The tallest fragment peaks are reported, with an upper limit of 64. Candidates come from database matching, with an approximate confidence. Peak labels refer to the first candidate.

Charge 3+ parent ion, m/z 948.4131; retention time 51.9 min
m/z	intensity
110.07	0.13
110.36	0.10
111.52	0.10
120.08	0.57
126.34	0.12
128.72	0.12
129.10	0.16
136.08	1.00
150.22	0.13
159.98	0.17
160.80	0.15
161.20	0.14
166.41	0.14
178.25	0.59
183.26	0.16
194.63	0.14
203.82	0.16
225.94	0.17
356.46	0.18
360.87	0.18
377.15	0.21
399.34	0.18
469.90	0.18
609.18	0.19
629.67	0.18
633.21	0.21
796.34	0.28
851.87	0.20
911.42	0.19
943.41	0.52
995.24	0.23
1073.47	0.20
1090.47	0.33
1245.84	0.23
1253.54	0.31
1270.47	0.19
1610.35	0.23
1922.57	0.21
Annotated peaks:
- y7, 796.34
- y8 +F, 943.41
- y9 +F, 1090.47
- y10 +Y, 1253.54
- b3 +FDN, 377.15
- y1-H2O, 129.10
- immonium H, 110.07
- immonium F, 120.08
- immonium Y, 136.08
Rank 1: FDNIDVSHC(cam)PELYYFFC(cam)GGNNFK
Confidence: possible, 60%

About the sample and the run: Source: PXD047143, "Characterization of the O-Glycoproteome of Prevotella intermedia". Material from Prevotella intermedia ATCC 25611 = DSM 20706 was analysed. Sample conditions: strain: ATCC 25611. Peptides were generated by digestion with trypsin. Tandem mass spectra were obtained on Orbitrap Fusion Lumos.